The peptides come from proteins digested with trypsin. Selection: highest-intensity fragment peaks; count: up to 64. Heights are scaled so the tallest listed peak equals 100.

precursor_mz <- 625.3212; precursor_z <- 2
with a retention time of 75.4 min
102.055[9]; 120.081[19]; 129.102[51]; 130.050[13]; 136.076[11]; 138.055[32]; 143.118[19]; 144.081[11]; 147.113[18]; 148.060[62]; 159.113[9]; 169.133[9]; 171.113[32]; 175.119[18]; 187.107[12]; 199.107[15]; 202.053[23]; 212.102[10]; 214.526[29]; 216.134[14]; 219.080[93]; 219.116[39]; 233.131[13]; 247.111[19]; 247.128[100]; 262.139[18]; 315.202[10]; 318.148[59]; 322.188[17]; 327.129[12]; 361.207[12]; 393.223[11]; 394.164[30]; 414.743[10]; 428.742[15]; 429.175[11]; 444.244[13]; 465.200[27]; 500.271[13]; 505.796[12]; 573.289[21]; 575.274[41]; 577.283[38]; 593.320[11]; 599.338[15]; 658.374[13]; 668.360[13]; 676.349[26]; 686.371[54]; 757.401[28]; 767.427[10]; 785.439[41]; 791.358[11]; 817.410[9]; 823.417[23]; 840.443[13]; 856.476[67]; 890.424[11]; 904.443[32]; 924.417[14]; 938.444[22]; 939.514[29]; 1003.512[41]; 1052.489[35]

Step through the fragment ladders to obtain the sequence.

The precursor's neutral mass is 1248.628 Da, given m/z 625.3212 and charge 2+.

Reading from the C-terminal end, the y series starts at water plus a proton (19.018):
y1 148.060: +129.042 = E
y2 247.128: +99.068 = V
y3 394.164: +147.036 = M(+15.99)
y4 465.200: +71.036 = A
Mass difference, last y ion to MH+: 784.44 = a stretch of undetermined residues

Stepping through the b ions from the N-terminus, beginning from a proton (1.007):
b2 187.107: +186.100 = a gap (could be S + V, in either order)
b3 315.202: +128.095 = K
b4 444.244: +129.042 = E
b5 573.289: +129.045 = E
b6 686.371: +113.082 = L/I
b7 785.439: +99.068 = V
b8 856.476: +71.037 = A
b9 1003.512: +147.036 = M(+15.99)
Subtract the last b ion from the whole peptide (MH+, less water): 228.11 = a gap (could be D + L/I, or E + V, or M + P, in either order)

Partial sequence: [gap 186.100]KEELVAM(+15.99)VE. Mass does not tell L from I, so L stands for either.

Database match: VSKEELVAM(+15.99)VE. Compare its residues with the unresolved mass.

- VS: calculated 186.100, observed 186.100
Peptide mass: 1248.627 Da (calculated).

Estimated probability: 99%
Fragment annotation: 148.06 [y1]; 247.13 [y2]; 394.16 [y3]; 465.20 [y4]; 187.11 [b2]; 315.20 [b3]; 444.24 [b4]; 573.29 [b5]; 686.37 [b6]; 785.44 [b7]; 393.22 [b7++]; 856.48 [b8]; 428.74 [b8++]; 1003.51 [b9]; 130.05 [y1-H2O]; 500.27 [y5-CH4SO]; 668.36 [b6-H2O]; 767.43 [b7-H2O]; 939.51 [b9-CH4SO]; 159.11 [a2]; 658.37 [a6]; 593.32 [precursor-CH4SO++]; 318.15 [internal-VAM(+15.99)]; 102.06 [imm E]